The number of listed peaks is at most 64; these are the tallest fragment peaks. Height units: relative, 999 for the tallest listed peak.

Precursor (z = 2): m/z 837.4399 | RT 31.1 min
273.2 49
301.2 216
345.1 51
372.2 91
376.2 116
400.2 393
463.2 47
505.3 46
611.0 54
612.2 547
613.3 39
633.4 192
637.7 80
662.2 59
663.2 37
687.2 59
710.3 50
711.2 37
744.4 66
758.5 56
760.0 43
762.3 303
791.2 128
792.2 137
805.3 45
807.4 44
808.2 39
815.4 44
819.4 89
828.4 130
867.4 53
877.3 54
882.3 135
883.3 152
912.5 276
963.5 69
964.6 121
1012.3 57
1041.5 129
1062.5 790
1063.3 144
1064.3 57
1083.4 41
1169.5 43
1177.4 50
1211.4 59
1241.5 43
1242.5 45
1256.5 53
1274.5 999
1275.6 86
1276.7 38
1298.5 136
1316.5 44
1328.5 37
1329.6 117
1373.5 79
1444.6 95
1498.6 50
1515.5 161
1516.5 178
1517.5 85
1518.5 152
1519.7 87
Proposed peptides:
* [+229.1629]-AVPDGQDEGAEK[+229.1629] (prob. 0.99)
Modified residues: a TMT 6/10/11-plex tag on the N-terminus and a TMT 6/10/11-plex tag on K12; Mass error: -1.3 ppm; Intensity explained: 64%; Bonds covered: 9 of 11; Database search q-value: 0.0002; Measured neutral mass: 1672.865 Da; Order taken from the database: G5-Q6, G9-A10
Peak identities:
273.2 a1+
301.2 b1+
372.2 a2+
376.2 y1+
400.2 b2+
505.3 y2+
612.2 b4+
613.3 b4+ isotope
633.4 y4+
637.7 y10++
744.4 y5-H2O+
762.3 y5+
828.4 prec-H2O++
877.3 y6+
912.5 b7+
1041.5 b8+
1062.5 y8+
1063.3 y8+ isotope
1169.5 b10+
1177.4 y9+
1256.5 y10-H2O+
1274.5 y10+
1275.6 y10+ isotope
1298.5 b11+
1373.5 y11+

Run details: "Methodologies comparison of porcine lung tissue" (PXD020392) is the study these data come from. This sample is of Sus scrofa domesticus origin. Sample details: material: lung tissue; tmt mix: control and hydrogen sulfide inhalation lung samples; fraction: fraction 4. Peptides were produced with trypsin as the protease. Data were collected with CID fragmentation on Orbitrap Fusion Lumos. Fragment masses are of low resolution, good to about 0.5 m/z.